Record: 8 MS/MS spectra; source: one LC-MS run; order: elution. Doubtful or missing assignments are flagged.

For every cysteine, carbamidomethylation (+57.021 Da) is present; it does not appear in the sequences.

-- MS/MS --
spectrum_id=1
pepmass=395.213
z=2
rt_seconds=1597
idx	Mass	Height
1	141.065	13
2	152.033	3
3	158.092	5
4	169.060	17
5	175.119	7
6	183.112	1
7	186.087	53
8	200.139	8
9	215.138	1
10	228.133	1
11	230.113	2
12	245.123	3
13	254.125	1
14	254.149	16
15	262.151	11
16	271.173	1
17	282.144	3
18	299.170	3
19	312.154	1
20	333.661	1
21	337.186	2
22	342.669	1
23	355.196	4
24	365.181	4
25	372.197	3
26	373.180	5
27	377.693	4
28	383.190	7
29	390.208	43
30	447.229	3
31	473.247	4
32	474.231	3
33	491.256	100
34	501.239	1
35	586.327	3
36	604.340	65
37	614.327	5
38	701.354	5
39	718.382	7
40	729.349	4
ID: ANITQSR (prob. 99%)
Modifications: none
Chemical formula: C31H56N12O12
Annotated peaks:
158.092: a2
169.060: b2-NH3
175.119: y1
186.087: b2
200.139: int(NI-CO)
215.138: int(IT)
228.133: int(NI)
230.113: int(TQ)
245.123: y2-NH3
262.151: y2
271.173: a3
282.144: b3-NH3
299.170: b3
372.197: y3-H2O
373.180: y3-NH3
383.190: b4-NH3
390.208: y3
473.247: y4-H2O
474.231: y4-NH3
491.256: y4
586.327: y5-H2O
604.340: y5
701.354: y6-NH3
718.382: y6

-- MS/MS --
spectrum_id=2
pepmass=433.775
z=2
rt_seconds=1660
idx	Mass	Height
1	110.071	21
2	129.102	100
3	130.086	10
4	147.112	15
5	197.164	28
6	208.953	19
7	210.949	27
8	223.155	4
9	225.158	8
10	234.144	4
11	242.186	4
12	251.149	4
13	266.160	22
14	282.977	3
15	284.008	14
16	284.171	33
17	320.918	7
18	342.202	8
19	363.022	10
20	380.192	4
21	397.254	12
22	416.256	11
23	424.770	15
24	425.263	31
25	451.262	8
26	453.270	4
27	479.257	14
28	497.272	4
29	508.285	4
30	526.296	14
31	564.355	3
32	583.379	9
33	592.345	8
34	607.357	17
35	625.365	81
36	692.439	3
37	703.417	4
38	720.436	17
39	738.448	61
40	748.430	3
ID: KIVEIHK (prob. 99%)
Modifications: none
Chemical formula: C40H71N11O10
Annotated peaks:
110.071: imm(H)
129.102: y1-H2O
130.086: y1-NH3
147.112: y1
223.155: int(IH-CO)
225.158: b2-NH3
242.186: b2
251.149: int(IH)
266.160: y2-H2O
284.171: y2
342.202: int(IVE)
380.192: int(EIH)
397.254: y3
424.770: precursor-H2O^2
425.263: precursor-NH3^2
453.270: b4-NH3
479.257: int(VEIH)
508.285: y4-H2O
526.296: y4
583.379: b5
607.357: y5-H2O
625.365: y5
692.439: a6
703.417: b6-NH3
720.436: b6
738.448: y6

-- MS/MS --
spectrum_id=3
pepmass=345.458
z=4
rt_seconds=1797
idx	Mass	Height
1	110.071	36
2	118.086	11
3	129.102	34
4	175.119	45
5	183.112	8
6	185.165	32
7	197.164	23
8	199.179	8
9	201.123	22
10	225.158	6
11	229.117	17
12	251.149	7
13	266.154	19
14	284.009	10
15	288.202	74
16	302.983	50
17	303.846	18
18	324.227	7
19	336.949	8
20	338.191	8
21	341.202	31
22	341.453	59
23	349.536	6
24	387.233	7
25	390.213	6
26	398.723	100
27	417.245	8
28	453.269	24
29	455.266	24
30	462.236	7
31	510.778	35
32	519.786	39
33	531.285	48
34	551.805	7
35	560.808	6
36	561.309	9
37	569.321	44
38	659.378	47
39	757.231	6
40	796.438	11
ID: KIVEIHKNELR (prob. 99%)
Modifications: none
Chemical formula: C61H107N19O17
Annotated peaks:
110.071: imm(H)
175.119: y1
201.123: int(VE-CO)
225.158: b2-NH3
229.117: int(VE)
251.149: int(IH)
266.154: y6^3
288.202: y2
303.846: y7^3
324.227: b3-NH3
341.202: precursor-NH3^4
390.213: y6-NH3^2
398.723: y6^2
417.245: y3
453.269: b4-NH3
455.266: y7^2
510.778: y8-H2O^2
519.786: y8^2
531.285: y4
560.808: y9-NH3^2
569.321: y9^2
659.378: y5
796.438: y6

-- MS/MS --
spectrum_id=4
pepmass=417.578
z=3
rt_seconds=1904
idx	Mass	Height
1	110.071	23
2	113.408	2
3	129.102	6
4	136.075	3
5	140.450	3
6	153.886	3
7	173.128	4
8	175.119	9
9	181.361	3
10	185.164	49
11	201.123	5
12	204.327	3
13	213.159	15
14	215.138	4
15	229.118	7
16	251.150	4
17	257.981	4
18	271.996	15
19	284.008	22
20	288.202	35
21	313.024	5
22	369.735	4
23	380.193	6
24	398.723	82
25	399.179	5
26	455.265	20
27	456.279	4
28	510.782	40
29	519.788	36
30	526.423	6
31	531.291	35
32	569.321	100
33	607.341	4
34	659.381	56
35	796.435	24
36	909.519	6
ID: IVEIHKNELR (prob. 99%)
Modifications: none
Chemical formula: C55H95N17O16
Annotated peaks:
110.071: imm(H)
175.119: y1
185.164: a2
201.123: int(VE-CO)
213.159: b2
229.118: int(VE)
251.150: int(IH)
288.202: y2
380.193: int(EIH)
398.723: y6^2
455.265: y7^2
510.782: y8-H2O^2
519.788: y8^2
531.291: y4
569.321: y9^2
659.381: y5
796.435: y6
909.519: y7

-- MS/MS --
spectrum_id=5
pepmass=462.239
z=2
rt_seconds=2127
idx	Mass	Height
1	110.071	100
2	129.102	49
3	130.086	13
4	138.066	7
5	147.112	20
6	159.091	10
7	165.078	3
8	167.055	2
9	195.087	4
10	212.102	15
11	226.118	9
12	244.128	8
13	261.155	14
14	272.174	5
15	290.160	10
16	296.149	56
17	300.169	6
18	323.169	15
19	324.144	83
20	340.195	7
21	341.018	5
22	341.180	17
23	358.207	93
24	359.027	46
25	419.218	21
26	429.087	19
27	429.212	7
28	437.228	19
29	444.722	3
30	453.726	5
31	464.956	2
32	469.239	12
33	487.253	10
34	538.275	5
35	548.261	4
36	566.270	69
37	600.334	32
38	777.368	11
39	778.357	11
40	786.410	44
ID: HWLEPNK (prob. 99%)
Modifications: none
Chemical formula: C43H62N12O11
Annotated peaks:
110.071: imm(H)
129.102: y1-H2O
130.086: y1-NH3
147.112: y1
159.091: imm(W)
212.102: int(PN)
244.128: y4^2
261.155: y2
272.174: int(WL-CO)
296.149: a2
300.169: int(WL)
324.144: b2
340.195: y3-H2O
341.180: y3-NH3
358.207: y3
419.218: b3-H2O
429.212: int(WLE)
437.228: b3
453.726: precursor-NH3^2
469.239: y4-H2O
487.253: y4
538.275: a4
548.261: b4-H2O
566.270: b4
600.334: y5
777.368: b6
786.410: y6

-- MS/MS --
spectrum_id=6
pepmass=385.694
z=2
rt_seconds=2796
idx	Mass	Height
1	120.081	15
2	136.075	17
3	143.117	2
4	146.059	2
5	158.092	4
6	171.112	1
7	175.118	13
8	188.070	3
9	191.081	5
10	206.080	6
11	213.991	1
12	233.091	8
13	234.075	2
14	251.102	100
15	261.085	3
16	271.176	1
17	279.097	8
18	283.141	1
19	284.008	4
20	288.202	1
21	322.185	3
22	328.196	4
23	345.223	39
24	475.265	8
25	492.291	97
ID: DYFGIR (prob. 65%) or DYFGLR (prob. 25%)
Annotated peaks for the leading candidate:
120.081: imm(F)
136.075: imm(Y)
143.117: int(GI-CO)
158.092: y1-NH3
171.112: int(GI)
175.118: y1
251.102: a2
261.085: b2-H2O
271.176: y2-NH3
279.097: b2
288.202: y2
328.196: y3-NH3
345.223: y3
475.265: y4-NH3
492.291: y4

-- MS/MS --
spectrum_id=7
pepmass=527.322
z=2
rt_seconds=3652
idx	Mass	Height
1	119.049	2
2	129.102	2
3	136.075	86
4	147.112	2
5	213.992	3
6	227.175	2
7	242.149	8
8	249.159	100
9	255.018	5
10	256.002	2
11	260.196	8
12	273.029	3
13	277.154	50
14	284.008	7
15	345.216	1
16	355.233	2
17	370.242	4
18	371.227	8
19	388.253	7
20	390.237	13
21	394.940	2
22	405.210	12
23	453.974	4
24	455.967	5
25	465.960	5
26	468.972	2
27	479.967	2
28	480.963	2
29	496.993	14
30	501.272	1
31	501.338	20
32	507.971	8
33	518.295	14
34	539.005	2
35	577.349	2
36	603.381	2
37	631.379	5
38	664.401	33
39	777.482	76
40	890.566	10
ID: YLLYLQIK (prob. 99%)
Modifications: none
Chemical formula: C53H84N10O12
Annotated peaks:
129.102: y1-H2O
136.075: imm(Y)
147.112: y1
227.175: int(LL)
242.149: int(LQ)
249.159: a2
260.196: y2
277.154: b2
355.233: int(LQI)
370.242: y3-H2O
371.227: y3-NH3
388.253: y3
390.237: b3
405.210: int(YLQ)
501.338: y4
518.295: int(LYLQ)
664.401: y5
777.482: y6
890.566: y7

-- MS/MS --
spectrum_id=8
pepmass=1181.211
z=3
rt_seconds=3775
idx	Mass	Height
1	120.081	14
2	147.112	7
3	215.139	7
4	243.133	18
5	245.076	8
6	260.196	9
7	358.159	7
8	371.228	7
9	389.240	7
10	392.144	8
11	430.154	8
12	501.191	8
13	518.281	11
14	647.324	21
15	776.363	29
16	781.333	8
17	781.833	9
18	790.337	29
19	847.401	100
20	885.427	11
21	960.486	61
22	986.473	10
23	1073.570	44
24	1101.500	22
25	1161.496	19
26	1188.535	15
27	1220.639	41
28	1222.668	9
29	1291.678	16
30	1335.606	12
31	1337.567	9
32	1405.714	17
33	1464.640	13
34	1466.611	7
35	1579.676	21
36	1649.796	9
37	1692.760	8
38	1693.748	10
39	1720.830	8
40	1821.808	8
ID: LELEREDTDSFEDLEADENAFLIAEEEELK (prob. 99%)
Modifications: none
Chemical formula: C152H233N35O62
Annotated peaks:
120.081: imm(F)
147.112: y1
215.139: a2
243.133: b2
245.076: int(ED)
260.196: y2
358.159: int(EDL)
371.228: y3-H2O
389.240: y3
392.144: int(FED)
430.154: int(ADEN)
518.281: y4
647.324: y5
776.363: y6
781.333: b13-H2O^2
781.833: b13-NH3^2
790.337: b13^2
847.401: y7
885.427: b7
960.486: y8
986.473: b8
1073.570: y9
1101.500: b9
1161.496: b20^2
1188.535: b10
1220.639: y10
1291.678: y11
1335.606: b11
1405.714: y12
1464.640: b12
1579.676: b13
1649.796: y14
1692.760: b14
1720.830: y15
1821.808: b15

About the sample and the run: The specimen is from Homo sapiens. Proteins were digested with trypsin. The data were collected using HCD fragmentation.